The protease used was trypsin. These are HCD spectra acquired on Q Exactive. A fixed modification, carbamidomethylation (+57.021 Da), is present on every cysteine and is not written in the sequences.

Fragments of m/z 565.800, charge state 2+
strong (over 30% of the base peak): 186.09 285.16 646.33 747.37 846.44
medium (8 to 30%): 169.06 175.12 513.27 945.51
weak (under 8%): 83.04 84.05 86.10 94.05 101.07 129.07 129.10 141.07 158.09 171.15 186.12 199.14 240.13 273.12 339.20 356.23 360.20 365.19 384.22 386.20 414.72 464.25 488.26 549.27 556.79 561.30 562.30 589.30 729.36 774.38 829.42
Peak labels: 84.05: Imm-Q-NH3; 101.07: Imm-Q; 158.09: a2; 169.06: b2-NH3; 171.15: VV-CO internal; 175.12: y1; 186.09: b2; 199.14: VV internal; 285.16: b3; 356.23: a4; 360.20: y3; 365.19: y7-H2O 2+; 384.22: b4; 414.72: y8-H2O 2+; 464.25: y9-H2O 2+; 488.26: y4; 556.79: precursor-H2O 2+; 589.30: y5; 646.33: y6; 729.36: y7-H2O; 747.37: y7; 829.42: y8-NH3; 846.44: y8; 945.51: y9
Candidate sequences:
1) GQVVTGTQANR (high)
Elemental formula: C45H79N17O17
Bonds covered: 8 of 10
Precursor neutral mass: 1129.585 Da